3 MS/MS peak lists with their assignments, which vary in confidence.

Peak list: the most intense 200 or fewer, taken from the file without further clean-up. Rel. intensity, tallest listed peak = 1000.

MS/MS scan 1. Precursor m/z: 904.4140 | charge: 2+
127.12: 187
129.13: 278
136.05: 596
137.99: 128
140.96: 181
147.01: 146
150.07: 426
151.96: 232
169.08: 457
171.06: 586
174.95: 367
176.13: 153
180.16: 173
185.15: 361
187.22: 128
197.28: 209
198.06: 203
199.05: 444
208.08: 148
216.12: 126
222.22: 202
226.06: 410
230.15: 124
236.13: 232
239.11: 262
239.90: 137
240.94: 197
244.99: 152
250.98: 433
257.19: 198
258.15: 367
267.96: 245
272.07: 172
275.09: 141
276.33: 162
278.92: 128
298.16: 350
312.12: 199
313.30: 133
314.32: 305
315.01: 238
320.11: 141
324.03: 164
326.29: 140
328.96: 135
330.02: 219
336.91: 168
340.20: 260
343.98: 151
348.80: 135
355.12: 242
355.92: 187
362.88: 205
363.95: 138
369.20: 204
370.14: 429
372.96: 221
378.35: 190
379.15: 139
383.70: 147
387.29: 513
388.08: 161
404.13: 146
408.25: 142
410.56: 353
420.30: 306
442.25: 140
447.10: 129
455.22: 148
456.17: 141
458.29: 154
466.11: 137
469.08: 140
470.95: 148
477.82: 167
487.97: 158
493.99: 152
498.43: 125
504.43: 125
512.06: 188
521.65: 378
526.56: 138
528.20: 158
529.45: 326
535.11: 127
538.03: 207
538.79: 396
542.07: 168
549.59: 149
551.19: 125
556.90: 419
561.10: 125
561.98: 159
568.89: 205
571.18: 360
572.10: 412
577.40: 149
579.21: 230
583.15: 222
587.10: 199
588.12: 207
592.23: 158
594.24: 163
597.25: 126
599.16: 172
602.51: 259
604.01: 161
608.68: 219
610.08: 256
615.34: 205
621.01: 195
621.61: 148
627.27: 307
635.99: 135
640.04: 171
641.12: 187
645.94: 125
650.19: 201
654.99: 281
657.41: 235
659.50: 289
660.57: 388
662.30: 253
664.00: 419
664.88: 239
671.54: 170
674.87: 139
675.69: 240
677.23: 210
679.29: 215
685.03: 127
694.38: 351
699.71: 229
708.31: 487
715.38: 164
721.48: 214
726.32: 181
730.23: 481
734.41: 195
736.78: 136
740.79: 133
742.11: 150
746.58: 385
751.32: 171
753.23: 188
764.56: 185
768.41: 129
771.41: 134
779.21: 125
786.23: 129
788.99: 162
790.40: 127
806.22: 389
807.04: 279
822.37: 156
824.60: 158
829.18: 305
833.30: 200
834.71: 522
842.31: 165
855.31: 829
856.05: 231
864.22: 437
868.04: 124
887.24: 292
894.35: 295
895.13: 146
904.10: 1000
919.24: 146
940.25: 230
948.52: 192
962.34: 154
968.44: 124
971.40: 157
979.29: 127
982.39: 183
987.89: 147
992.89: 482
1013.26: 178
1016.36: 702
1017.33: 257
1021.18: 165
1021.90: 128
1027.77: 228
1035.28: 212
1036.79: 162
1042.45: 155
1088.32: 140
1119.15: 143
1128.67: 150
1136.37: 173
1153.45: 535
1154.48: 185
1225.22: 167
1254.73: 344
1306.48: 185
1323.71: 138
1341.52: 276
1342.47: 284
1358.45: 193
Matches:
1. TPVASTHS[+79.9663]ISSATTPDR | 0.55
2. TPVASTHSISSATT[+79.9663]PDR | 0.20
3. TPVASTHSISS[+79.9663]ATTPDR | 0.15
These differ only in where the modification sits.
Precursor neutral mass: 1806.813 Da
Labelled peaks for the leading candidate:
171.06 → a2
174.95 → y1
199.05 → b2
298.16 → b3
369.20 → b4
387.29 → y3
660.57 → y6
694.38 → b7
834.71 → y8
855.31 → precursor-98(2+)
1254.73 → y12-98
1323.71 → b14-98

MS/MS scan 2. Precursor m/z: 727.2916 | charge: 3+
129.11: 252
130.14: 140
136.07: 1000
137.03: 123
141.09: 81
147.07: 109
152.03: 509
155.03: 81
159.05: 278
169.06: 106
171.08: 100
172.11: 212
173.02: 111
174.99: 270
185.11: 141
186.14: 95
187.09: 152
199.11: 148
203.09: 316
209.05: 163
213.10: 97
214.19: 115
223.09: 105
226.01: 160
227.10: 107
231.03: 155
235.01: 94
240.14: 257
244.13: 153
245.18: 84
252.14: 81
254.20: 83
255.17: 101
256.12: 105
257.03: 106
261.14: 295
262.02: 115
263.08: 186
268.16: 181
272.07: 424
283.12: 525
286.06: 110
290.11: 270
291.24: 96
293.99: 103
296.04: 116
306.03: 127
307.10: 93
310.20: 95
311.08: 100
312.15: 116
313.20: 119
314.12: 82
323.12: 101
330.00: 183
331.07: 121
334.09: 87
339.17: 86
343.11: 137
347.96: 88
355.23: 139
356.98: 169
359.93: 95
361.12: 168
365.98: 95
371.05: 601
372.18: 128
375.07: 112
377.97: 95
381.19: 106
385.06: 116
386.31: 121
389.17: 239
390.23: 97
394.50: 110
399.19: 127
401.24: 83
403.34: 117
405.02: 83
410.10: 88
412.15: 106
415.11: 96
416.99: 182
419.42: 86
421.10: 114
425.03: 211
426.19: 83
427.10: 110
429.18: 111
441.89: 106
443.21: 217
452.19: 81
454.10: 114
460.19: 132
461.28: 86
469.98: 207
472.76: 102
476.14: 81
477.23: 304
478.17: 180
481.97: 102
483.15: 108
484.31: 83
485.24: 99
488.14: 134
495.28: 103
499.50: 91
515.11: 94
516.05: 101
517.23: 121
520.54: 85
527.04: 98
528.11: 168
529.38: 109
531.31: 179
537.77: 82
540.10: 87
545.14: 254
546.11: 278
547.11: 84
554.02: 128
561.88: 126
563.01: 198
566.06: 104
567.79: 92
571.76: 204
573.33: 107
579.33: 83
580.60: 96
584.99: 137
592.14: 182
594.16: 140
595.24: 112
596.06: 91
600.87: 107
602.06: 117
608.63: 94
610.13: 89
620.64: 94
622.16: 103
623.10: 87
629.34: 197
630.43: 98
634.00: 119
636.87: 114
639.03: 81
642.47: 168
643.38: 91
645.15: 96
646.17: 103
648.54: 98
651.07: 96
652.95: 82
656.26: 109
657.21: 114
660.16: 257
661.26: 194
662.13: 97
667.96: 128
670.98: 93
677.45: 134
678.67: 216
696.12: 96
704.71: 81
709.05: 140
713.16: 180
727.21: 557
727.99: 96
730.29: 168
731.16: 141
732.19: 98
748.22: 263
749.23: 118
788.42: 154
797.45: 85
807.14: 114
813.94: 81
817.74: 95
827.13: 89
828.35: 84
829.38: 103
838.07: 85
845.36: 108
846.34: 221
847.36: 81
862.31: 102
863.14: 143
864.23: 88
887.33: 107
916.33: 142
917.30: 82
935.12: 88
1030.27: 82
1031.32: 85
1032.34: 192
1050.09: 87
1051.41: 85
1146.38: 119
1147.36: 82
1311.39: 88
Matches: unidentified
Precursor neutral mass: 2178.853 Da

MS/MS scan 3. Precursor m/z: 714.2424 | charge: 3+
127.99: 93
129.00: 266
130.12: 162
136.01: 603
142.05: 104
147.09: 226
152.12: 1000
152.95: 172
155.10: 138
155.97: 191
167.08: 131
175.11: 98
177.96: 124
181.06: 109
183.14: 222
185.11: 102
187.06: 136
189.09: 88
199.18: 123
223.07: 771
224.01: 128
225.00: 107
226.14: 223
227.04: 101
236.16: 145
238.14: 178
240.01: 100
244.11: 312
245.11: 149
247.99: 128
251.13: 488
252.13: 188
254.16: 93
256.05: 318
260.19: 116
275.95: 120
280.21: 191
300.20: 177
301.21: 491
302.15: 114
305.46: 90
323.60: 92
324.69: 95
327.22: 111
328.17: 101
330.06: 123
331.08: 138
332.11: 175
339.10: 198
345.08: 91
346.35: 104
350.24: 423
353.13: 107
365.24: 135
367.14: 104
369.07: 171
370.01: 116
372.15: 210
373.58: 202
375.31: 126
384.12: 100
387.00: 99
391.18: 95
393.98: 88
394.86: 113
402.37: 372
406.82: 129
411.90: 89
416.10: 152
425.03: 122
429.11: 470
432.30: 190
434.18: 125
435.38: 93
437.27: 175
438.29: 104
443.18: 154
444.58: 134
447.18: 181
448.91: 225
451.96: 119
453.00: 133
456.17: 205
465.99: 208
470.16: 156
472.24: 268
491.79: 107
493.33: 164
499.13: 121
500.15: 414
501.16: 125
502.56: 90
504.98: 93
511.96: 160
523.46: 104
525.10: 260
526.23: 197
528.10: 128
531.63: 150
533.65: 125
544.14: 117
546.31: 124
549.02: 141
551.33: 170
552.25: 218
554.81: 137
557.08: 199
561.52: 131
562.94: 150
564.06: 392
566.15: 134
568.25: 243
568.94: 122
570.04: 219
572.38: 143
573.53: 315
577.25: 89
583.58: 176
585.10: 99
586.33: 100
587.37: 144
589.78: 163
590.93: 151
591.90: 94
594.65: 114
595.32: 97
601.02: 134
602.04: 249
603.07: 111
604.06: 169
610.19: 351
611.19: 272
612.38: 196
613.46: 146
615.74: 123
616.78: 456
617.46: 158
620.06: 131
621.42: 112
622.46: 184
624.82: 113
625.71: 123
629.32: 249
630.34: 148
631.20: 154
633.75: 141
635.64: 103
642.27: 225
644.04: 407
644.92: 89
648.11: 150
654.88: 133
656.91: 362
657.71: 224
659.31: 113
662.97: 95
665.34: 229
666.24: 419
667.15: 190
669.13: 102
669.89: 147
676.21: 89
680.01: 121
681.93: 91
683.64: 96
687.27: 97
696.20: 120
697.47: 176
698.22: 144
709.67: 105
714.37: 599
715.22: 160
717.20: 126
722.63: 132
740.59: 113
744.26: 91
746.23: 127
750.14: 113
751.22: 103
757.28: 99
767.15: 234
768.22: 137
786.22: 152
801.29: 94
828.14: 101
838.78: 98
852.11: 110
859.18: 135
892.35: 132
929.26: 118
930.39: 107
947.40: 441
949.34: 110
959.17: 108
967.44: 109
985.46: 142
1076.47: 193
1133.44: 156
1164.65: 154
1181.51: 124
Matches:
1. HIVSNDS[+79.9663]S[+79.9663]DS[+79.9663]DDEAQGPK | 0.90
Explained intensity: 15% | Precursor neutral mass: 2139.705 Da
Labelled peaks:
147.09 → y1
223.07 → a2
244.11 → y2
251.13 → b2
301.21 → y3
350.24 → b3
429.11 → y4
437.27 → b4
500.15 → y5
501.16 → y5+i
551.33 → b5
629.32 → y6
654.88 → y11(2+)
666.24 → b6
667.15 → b6+i
744.26 → y7

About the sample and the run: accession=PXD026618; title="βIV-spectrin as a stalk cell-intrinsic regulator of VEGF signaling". The sample was obtained from Mus musculus. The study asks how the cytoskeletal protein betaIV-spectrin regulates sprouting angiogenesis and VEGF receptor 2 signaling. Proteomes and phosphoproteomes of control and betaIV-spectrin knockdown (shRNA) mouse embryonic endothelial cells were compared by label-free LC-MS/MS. The experiment used Orbitrap Fusion Lumos as its mass spectrometer. Fragment tolerance: 0.5 m/z.